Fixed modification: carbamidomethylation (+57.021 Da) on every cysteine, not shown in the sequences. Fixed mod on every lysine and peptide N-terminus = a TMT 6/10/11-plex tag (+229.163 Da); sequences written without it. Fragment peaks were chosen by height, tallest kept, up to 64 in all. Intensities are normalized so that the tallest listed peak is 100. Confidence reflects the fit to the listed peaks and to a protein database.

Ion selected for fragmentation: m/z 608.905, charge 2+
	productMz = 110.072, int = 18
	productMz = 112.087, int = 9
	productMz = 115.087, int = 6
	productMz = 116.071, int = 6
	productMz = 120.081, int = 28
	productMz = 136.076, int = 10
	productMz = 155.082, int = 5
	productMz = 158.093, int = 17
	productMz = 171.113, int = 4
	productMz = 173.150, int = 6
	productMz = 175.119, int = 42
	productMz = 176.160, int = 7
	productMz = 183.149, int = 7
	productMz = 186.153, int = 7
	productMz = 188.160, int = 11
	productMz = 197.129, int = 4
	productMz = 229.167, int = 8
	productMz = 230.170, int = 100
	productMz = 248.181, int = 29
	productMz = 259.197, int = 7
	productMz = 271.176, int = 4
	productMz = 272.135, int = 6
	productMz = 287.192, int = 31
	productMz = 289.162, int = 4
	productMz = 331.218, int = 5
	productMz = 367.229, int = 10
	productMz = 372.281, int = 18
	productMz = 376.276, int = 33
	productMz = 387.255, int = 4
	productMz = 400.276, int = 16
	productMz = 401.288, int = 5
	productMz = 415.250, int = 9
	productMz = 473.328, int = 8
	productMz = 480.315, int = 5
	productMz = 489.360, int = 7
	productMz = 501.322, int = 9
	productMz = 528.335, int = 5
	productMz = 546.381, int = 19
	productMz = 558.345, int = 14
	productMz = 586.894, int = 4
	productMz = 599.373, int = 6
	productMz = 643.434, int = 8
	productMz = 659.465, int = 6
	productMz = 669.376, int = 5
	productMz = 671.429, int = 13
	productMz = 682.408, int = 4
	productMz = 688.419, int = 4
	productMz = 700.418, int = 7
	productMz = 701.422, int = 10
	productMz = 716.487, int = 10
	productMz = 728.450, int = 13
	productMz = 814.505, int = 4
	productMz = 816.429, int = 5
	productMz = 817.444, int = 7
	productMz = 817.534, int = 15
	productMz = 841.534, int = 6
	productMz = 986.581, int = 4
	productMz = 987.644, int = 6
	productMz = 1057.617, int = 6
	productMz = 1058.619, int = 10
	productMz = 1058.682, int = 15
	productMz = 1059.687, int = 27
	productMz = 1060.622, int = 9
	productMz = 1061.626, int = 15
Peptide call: GITGLGLK
ID confidence: secure
Modifications: only the fixed ones
Theoretical neutral mass: 1215.7957 Da
Bond coverage: 7 of 7
Protein's organism: Synechococcus elongatus
Annotated peaks:
- 230.17: whole tag
- 259.20: a1
- 287.19: b1
- 372.28: a2
- 376.28: y1
- 400.28: b2
- 473.33: a3
- 489.36: y2
- 501.32: b3
- 546.38: y3
- 558.35: b4
- 643.43: a5
- 659.47: y4
- 671.43: b5
- 716.49: y5
- 728.45: b6
- 817.53: y6
- 841.53: b7
Likely co-fragmented peptide: GQIATLLGGR (2+), giving y1 175.12, y3 289.16, b2 415.25, b3 528.34, b4 599.37, b5 700.42

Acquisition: Organism: Synechococcus elongatus PCC 7942 = FACHB-805. Experimental condition: strain: PCC 7942. Protease used: trypsin. Mass spectrometer: Q Exactive HF.